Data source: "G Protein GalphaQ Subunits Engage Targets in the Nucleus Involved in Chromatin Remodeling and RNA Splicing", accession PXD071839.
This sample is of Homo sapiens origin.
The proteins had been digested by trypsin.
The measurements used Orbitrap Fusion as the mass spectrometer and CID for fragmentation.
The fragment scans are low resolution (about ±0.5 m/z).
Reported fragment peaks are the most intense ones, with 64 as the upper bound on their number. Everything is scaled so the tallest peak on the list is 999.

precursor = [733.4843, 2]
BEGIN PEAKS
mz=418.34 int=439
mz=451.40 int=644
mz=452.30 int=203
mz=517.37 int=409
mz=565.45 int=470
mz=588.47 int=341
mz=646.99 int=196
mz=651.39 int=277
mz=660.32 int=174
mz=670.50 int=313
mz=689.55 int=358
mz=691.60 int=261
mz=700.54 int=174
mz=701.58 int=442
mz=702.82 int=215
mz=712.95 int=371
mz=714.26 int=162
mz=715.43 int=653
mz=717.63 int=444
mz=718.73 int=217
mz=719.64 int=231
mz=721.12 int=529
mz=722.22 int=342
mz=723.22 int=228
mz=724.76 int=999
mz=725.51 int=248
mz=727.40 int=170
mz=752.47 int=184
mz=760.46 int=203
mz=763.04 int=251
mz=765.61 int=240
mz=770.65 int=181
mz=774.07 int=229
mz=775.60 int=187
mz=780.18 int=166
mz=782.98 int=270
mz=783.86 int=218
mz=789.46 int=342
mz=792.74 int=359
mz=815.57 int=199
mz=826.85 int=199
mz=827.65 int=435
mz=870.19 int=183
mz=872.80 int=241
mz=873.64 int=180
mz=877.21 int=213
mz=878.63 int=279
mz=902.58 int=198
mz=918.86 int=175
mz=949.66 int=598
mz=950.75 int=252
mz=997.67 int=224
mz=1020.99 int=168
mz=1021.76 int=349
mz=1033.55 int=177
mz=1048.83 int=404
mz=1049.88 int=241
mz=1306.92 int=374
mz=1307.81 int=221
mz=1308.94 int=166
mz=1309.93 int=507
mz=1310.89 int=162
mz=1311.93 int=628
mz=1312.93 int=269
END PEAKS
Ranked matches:
#1 (tmtpro)-LVALNSLK(tmtpro) (prob. 0.99)
Modifications: a TMTpro tag on the N-terminus and a TMTpro tag on K8; Molecular formula: C55[13C]14H122N12[15N]4O17; Precursor error: +1.1 ppm; Explained intensity: 33%; Species: Homo sapiens; Precursor neutral mass: 1464.954 Da; Residues whose order the peaks leave open: none
What each peak is:
b1 418.34
y1 451.40
y1 13C 452.30
b2 517.37
b3 588.47
y3 651.39
b4 701.58
prec-18(2+) 724.76
y4 765.61
b5 815.57
y5 878.63
b6 902.58
y6 949.66
y6 13C 950.75
b7-18 997.67
y7 1048.83
y7 13C 1049.88